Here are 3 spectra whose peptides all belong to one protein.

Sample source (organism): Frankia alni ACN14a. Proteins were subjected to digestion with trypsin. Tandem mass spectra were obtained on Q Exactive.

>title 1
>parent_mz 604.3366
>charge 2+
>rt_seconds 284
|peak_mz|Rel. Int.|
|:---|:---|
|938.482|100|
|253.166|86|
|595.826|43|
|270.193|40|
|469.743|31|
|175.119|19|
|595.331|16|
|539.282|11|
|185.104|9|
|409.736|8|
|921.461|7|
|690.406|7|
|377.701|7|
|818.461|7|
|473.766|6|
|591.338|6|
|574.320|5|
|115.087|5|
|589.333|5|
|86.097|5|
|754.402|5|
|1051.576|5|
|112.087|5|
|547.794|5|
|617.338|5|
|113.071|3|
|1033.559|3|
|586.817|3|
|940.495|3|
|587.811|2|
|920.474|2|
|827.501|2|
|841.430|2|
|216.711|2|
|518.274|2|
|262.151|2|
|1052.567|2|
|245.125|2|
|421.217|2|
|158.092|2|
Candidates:
1. IRPSHVQQSR, probability 99%
Labelled peaks: {"imm(L/I)": 86.097, "imm(R-NH3)": 112.087, "y1-NH3": 158.092, "y1": 175.119, "y2-NH3": 245.125, "b2-NH3": 253.166, "y2": 262.151, "b2": 270.193, "y6²⁺": 377.701, "b7²⁺": 409.736, "y7²⁺": 421.217, "y8²⁺": 469.743, "b8²⁺": 473.766, "y4": 518.274, "y9-NH3²⁺": 539.282, "y9²⁺": 547.794, "b5": 591.338, "p-H2O²⁺": 595.331, "p-NH3²⁺": 595.826, "y5": 617.338, "b6": 690.406, "y6": 754.402, "b7": 818.461, "y7": 841.430, "y8-H2O": 920.474, "y8-NH3": 921.461, "y8": 938.482, "b9": 1033.559}

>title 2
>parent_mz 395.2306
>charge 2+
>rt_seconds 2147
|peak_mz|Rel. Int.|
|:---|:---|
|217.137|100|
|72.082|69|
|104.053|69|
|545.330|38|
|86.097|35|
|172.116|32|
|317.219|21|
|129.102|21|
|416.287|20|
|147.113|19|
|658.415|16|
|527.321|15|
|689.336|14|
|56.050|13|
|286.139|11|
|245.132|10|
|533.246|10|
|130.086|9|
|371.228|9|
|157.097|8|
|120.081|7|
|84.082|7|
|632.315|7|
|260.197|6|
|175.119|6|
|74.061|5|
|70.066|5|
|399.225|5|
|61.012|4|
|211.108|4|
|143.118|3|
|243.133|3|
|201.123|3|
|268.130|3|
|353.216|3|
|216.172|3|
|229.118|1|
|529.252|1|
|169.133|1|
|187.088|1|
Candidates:
1. MIEVGLK, probability 99%
Labelled peaks: {"imm(V)": 72.082, "imm(K-NH3)": 84.082, "imm(L/I)": 86.097, "imm(M)": 104.053, "y1-H2O": 129.102, "y1-NH3": 130.086, "y1": 147.113, "int. VG": 157.097, "int. EV-CO": 201.123, "int. EV-H2O": 211.108, "a2": 217.137, "int. EV": 229.118, "int. IE": 243.133, "b2": 245.132, "y2": 260.197, "int. EVG-H2O": 268.130, "int. EVG": 286.139, "y3": 317.219, "int. IEVG": 399.225, "y4": 416.287, "y5-H2O": 527.321, "y5": 545.330, "y6": 658.415}

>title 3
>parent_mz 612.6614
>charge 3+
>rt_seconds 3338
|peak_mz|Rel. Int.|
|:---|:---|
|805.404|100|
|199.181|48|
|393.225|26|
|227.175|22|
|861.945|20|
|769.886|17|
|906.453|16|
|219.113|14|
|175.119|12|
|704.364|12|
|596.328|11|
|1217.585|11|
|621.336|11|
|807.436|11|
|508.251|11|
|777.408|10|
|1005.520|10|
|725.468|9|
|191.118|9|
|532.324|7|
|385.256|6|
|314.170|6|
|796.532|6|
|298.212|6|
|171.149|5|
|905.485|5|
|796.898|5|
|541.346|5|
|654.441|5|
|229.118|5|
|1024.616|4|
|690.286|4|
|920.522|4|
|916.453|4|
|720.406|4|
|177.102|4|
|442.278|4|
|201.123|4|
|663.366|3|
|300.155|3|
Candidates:
1. LLAMTDRDISVLDAFR, probability 99%
Labelled peaks: {"y1": 175.119, "int. AF-CO": 191.118, "a2": 199.181, "int. IS": 201.123, "int. AF": 219.113, "b2": 227.175, "int. DI": 229.118, "b3": 298.212, "int. LDA": 300.155, "y3": 393.225, "y4": 508.251, "y10²⁺": 596.328, "y5": 621.336, "y12²⁺": 704.364, "y6": 720.406, "y13²⁺": 769.886, "y14-NH3²⁺": 796.898, "y14²⁺": 805.404, "y7": 807.436, "y15²⁺": 861.945, "b8": 916.453, "y8": 920.522}
Further peaks fit a co-eluting peptide: VVDLAAIVPAVR (2+), giving b3 314.170, y4 442.278, y5 541.346, y7 725.468, y10 1024.616

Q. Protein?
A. Cell division protein FtsZ (ftsZ, Q0RNN7).

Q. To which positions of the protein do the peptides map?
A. MIEVGLK (67-73), LLAMTDRDISVLDAFR (206-221), IRPSHVQQSR (360-369).

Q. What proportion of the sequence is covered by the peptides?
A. Of the 544 residues in the protein, the peptides cover 33, or 6%.